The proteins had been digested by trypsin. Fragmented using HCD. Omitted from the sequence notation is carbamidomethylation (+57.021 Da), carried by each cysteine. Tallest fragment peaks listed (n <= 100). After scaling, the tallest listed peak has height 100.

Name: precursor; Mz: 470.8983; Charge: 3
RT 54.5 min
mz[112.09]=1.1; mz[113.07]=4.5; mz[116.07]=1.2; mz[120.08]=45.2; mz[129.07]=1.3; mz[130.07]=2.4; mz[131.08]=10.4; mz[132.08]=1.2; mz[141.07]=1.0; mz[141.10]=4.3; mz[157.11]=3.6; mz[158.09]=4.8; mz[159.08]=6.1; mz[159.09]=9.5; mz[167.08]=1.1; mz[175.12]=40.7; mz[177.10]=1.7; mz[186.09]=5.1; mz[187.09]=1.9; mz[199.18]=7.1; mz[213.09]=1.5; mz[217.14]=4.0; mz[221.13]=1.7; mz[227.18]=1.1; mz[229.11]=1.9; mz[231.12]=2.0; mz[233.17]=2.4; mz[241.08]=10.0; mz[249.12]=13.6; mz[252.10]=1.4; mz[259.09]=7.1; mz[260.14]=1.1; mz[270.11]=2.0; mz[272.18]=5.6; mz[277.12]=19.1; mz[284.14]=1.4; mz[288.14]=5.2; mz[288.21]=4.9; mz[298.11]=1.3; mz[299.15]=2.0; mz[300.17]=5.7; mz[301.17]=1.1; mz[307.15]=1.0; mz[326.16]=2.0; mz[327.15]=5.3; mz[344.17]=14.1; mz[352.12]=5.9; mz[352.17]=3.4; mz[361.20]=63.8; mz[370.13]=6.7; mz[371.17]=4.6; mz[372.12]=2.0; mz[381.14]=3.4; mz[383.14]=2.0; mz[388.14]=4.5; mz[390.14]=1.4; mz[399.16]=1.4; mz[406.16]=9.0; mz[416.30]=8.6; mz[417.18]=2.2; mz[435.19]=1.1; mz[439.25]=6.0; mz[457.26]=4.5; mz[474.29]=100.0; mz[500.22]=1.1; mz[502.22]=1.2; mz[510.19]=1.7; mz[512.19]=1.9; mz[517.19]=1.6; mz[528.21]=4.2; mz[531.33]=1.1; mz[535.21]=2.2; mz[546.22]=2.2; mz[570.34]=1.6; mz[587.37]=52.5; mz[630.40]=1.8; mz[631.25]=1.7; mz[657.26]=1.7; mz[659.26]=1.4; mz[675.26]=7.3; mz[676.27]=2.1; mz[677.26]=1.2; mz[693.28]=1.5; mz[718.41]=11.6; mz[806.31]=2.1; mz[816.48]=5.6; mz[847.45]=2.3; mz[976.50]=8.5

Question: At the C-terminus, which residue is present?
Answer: Arginine, R.

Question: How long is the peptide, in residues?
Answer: Residues: 11.

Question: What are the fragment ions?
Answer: 175.12: y1+ +R; 361.20: y2+ +W; 474.29: y3+ +L; 587.37: y4+ +L; 718.41: y5+ +M; 847.45: y6+ +E; 976.50: y7+ +E; 159.08: b2+ +GT; 435.19: b4+ +FE; 693.28: b6+ +EE; 157.11: y1-H2O+; 158.09: y1-NH3+; 344.17: y2-NH3+; 457.26: y3-NH3+; 570.34: y4-NH3+; 141.07: b2-H2O+; 288.14: b3-H2O+; 417.18: b4-H2O+; 546.22: b5-H2O+; 675.26: b6-H2O+; 806.31: b7-H2O+; 131.08: a2+; 199.18: int LL-CO; 221.13: int TF-CO; 227.18: int LL; 231.12: int TF-H2O; 241.08: int EE-H2O; 249.12: int TF; 259.09: int EE; 272.18: int LW-CO; 277.12: int FE; 300.17: int LW; 370.13: int EEE-H2O; 388.14: int EEE; 406.16: int FEE; 535.21: int FEEE; 112.09: R-NH3 immonium; 120.08: F immonium; 159.09: W immonium

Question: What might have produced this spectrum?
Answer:
1. GTFEEEMLLWR	high

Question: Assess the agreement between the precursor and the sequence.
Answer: That is an error of +5.8 ppm, since the calculated m/z is 470.8956.

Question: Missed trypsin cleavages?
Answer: Zero.

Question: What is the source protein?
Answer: 1-aminocyclopropane-1-carboxylate synthase-like protein 1 (ACCS, Q96QU6), residues 423 to 433.

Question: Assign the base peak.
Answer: The signal at m/z 474.29 corresponds to y3+, namely the last 3 residues (LWR), charge 1+.